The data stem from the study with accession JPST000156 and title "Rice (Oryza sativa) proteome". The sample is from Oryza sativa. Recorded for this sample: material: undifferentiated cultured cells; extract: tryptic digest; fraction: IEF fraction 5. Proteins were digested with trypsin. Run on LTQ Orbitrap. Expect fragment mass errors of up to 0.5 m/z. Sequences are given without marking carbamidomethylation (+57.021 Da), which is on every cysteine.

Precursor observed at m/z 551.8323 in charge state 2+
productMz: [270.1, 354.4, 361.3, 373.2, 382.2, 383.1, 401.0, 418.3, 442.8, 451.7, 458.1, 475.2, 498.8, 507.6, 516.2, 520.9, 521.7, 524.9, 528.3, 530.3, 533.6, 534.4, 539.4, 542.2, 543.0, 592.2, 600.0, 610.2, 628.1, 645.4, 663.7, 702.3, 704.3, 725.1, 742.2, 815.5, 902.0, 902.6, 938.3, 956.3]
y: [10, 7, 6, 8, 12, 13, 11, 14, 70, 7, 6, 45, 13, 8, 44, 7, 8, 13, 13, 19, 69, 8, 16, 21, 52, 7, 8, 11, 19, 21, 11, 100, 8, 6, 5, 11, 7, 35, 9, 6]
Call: LSSLGVAGGTIK
P(correct): 99%
Other candidates: none
Mods: none; Chemical formula: C48H87N13O16; Precursor mass error: +9.7 ppm; Share of listed intensity explained: 49%; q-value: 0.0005; Precursor neutral mass: 1101.650 Da; Stretches of unproven order: L1-S2, V6-A7, T10-I11
Peak assignments: 270.1 b3-H2O | 361.3 y3 | 373.2 a4 | 383.1 b4-H2O | 418.3 y4 | 451.7 y10 2+ | 475.2 y5 | 528.3 y6-H2O | 539.4 b6-H2O | 543.0 p-H2O 2+ | 610.2 b7-H2O | 645.4 y7 | 702.3 y8 | 742.2 b9 | 815.5 y9 | 902.6 y10 | 956.3 b11